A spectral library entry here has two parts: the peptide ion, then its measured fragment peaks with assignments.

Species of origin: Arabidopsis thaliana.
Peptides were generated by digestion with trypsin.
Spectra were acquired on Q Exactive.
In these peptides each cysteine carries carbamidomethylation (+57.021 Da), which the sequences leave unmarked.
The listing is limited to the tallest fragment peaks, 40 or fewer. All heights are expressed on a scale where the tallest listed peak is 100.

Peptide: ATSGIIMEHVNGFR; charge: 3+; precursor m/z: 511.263
120.082	100	Imm-F
127.088	18	?
129.103	45	?
130.087	27	?
136.077	61	?
143.082	28	?
143.119	19	?
145.098	45	a2
147.114	32	?
155.082	22	b2-H2O
169.135	17	?
171.150	24	?
173.093	28	b2
175.121	44	y1
183.114	25	?
191.086	18	?
201.125	33	?
211.109	17	?
217.138	18	?
249.161	18	?
258.146	39	int. SGI
274.189	64	?
341.221	26	?
365.195	27	y6++
369.190	20	?
476.246	24	?
493.256	45	y4
495.238	33	y8++
551.780	39	y9++
565.315	45	?
577.297	33	?
592.325	48	y5
666.325	16	?
729.384	59	y6
748.412	18	?
781.386	17	?
802.450	16	?
858.427	52	y7
989.468	64	y8
1102.552	27	y9
Match probability: 99%